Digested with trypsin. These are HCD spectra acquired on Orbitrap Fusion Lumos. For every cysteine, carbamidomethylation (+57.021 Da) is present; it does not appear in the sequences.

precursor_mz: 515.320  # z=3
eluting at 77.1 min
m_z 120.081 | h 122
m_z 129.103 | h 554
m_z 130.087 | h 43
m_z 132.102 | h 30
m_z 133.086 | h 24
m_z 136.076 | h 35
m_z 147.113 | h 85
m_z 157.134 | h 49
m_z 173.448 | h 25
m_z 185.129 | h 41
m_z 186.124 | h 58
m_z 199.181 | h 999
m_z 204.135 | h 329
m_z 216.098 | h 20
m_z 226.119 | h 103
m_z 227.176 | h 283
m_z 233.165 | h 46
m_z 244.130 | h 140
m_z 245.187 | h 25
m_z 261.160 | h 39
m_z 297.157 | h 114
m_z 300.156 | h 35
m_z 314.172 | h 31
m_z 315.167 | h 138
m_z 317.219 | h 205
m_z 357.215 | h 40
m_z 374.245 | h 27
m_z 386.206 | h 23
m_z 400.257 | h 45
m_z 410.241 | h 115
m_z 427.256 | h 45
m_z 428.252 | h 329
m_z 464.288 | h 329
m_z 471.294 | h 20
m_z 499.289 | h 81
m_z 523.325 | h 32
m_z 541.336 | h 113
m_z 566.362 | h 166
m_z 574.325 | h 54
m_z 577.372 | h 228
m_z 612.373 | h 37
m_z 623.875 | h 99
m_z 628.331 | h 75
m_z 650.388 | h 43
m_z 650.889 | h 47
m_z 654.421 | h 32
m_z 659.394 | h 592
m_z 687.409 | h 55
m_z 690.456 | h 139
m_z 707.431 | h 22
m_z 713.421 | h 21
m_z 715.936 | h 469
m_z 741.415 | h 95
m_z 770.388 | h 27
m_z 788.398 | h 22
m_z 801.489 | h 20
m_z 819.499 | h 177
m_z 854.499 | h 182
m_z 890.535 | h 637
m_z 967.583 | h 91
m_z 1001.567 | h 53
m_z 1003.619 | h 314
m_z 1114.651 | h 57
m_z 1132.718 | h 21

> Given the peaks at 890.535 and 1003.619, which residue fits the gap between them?
The residue matching the gap of 113.084 is leucine or isoleucine (L/I), residue mass 113.084.

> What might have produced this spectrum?
ILADKIAEIIFLGK
ID confidence: 99%

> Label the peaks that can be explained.
120.081: imm F; 129.103: y1-18; 130.087: y1-17; 147.113: y1; 157.134: internal LA-28; 185.129: internal LA; 186.124: y2-18; 199.181: a2; 204.135: y2; 227.176: b2; 233.165: internal IF-28; 244.130: internal DK; 261.160: internal IF; 300.156: internal LAD; 314.172: internal IAE; 315.167: internal ADK; 317.219: y3; 357.215: internal DKI; 374.245: internal IIF; 427.256: internal IAEI; 428.252: internal LADK; 464.288: y4; 523.325: b5-18; 541.336: b5; 566.362: y10^2; 577.372: y5; 623.875: y11^2; 650.388: y12-18^2; 650.889: y12-18^2+i; 654.421: b6; 659.394: y12^2; 690.456: y6; 715.936: y13^2; 801.489: y7-18; 819.499: y7; 854.499: b8; 890.535: y8; 967.583: b9; 1003.619: y9